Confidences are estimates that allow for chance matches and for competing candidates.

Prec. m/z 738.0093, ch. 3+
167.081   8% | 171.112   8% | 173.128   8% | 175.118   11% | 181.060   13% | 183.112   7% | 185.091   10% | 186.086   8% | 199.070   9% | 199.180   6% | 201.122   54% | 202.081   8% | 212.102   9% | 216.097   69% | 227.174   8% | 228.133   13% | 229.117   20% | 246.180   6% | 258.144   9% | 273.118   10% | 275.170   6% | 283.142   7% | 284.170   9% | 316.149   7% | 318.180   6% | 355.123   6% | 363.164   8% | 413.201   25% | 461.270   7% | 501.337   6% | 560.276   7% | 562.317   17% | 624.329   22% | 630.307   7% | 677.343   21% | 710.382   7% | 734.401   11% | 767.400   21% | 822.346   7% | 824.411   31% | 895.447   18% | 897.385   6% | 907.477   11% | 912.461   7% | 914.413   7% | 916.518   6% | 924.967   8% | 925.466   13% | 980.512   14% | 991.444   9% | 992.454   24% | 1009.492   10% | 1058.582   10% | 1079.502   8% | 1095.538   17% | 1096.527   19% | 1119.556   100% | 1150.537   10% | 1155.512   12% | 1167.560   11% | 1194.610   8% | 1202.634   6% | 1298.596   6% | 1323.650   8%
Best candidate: DLNGQADSLMASNAFDTSQVK
Posterior probability: 99%
Runners-up: none close
Elemental formula: C91H146N26O36S
Calculated mass: 2211.0114 Da
Backbone bonds with an ion: 11 of 20
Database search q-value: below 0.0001
Protein match: Spectrin alpha chain, non-erythrocytic 1 (SPTAN1, A0A671Y1K4)
Taxon: Sparus aurata
Residues the ladder does not order: D1-L2, N3-L9, S18-Q19, V20-K21
Annotation:
a2 201.122
b2 229.117
y2 246.180
ASN internal 273.118
DSL internal 316.149
y4 461.270
y5 562.317
y6 677.343
y7 824.411
y8 895.447
b9-NH3 897.385
b9 914.413
y19 2+ 992.454
y9 1009.492
y10-NH3 1079.502
y10 1096.527
y11-NH3 1150.537
y11 1167.560
y12 1298.596
Looks chimeric with: SQFPSLDIEVDGGVGPDTIHK (3+), giving b2 216.097, y2 284.170, b3 363.164, y6 710.382, y7 767.400, y10 980.512, y11 1095.538, y12 1194.610, y13 1323.650

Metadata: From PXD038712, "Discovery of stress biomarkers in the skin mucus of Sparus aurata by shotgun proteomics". Taxonomy: Sparus aurata. Sample details: material: skin mucus; treatment: hypoxia. The proteins underwent trypsin digestion. Source instrument: Q Exactive.